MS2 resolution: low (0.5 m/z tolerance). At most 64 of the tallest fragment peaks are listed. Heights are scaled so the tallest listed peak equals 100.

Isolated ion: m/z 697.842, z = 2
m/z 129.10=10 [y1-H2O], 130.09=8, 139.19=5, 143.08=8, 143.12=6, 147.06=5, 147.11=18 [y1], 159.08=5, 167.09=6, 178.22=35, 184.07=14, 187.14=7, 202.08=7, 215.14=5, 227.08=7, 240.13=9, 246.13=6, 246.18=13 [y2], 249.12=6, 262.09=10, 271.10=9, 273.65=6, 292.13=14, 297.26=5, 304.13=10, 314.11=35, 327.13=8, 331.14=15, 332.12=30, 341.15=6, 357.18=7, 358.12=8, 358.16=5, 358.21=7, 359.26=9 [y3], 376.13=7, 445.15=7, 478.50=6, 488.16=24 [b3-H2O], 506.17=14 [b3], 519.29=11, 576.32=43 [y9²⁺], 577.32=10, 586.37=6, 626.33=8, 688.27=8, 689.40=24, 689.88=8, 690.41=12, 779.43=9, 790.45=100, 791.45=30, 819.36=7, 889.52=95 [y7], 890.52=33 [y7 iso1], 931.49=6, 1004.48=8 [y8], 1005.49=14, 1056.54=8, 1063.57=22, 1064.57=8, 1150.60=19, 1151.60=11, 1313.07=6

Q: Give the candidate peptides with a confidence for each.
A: Y(+79.97)FDRLFNIVK (near certain, 99%)

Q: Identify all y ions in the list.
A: y1, y2, y3, y7, y8 and y9.

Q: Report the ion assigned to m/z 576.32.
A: The peak at m/z 576.32 is y9²⁺: the last 9 residues (FDRLFNIVK), charge 2+.

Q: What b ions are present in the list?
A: b3.